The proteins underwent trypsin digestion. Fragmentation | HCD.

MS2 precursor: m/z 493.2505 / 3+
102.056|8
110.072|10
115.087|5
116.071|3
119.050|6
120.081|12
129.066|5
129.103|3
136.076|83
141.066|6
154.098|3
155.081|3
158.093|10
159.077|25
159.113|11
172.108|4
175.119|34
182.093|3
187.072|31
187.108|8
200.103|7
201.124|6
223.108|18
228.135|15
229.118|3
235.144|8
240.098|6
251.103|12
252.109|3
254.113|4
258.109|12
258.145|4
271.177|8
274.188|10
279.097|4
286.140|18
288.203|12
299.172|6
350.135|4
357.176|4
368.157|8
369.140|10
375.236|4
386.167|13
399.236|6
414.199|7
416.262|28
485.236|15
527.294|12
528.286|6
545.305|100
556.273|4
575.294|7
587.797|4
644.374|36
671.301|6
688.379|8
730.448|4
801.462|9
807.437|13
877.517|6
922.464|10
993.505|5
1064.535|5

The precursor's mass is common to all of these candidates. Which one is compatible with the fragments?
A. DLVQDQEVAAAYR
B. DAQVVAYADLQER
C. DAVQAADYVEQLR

Answer C: DAVQAADYVEQLR.

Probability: 99%
Annotated peaks: 175.12 is y(1), 288.20 is y(2), 416.26 is y(3), 545.31 is y(4), 644.37 is y(5), 807.44 is y(6), 922.46 is y(7), 993.51 is y(8), 1064.54 is y(9), 187.07 is b(2), 286.14 is b(3), 414.20 is b(4), 485.24 is b(5), 556.27 is b(6), 671.30 is b(7), 158.09 is y(1)-NH3, 271.18 is y(2)-NH3, 399.24 is y(3)-NH3, 527.29 is y(4)-H2O, 587.80 is y(10)-H2O²⁺, 159.08 is a(2), 258.15 is a(3), 172.11 is internal QA-CO, 200.10 is internal QA, 201.12 is internal VE-CO, 228.14 is internal VQ, 229.12 is internal VE, 240.10 is internal EQ-H2O, 251.10 is internal DY-CO, 258.11 is internal EQ, 279.10 is internal DY, 299.17 is internal AVQ, 350.14 is internal ADY, 357.18 is internal VEQ, 386.17 is internal QAAD, 102.06 is imm(E), 136.08 is imm(Y)